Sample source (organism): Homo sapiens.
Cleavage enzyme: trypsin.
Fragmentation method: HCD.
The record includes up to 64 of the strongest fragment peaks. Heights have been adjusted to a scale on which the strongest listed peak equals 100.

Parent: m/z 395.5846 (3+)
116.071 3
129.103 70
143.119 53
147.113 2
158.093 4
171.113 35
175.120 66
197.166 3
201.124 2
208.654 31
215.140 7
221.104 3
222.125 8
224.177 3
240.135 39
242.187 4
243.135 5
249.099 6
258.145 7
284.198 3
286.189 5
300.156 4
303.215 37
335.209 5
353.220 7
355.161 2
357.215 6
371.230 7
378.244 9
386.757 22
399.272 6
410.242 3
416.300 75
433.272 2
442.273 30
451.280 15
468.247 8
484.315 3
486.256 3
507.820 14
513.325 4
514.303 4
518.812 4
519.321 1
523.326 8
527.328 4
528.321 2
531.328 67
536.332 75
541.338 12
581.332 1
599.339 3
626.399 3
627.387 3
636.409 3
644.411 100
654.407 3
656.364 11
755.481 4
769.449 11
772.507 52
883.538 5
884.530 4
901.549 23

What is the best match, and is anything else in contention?
LGLEKLDLKR (confident, 99%)

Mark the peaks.
a2: 143.119
y1-NH3: 158.093
b2: 171.113
y1: 175.120
y3++: 208.654
int. LE-CO: 215.140
int. EK-H2O: 240.135
int. KL: 242.187
int. LE: 243.135
int. EK: 258.145
b3: 284.198
y2-NH3: 286.189
int. GLE: 300.156
y2: 303.215
int. LEK-H2O: 353.220
int. KLD: 357.215
int. LEK: 371.230
y6-NH3++: 378.244
y6++: 386.757
y3-NH3: 399.272
y3: 416.300
y7-H2O++: 442.273
y7++: 451.280
int. LEKL: 484.315
int. EKLD: 486.256
y8++: 507.820
y4-NH3: 514.303
b5-H2O: 523.326
y9-H2O++: 527.328
y4: 531.328
y9++: 536.332
b5: 541.338
y5-H2O: 626.399
y5-NH3: 627.387
b6-H2O: 636.409
y5: 644.411
y6-NH3: 755.481
b7: 769.449
y6: 772.507
y7-H2O: 883.538
y7-NH3: 884.530
y7: 901.549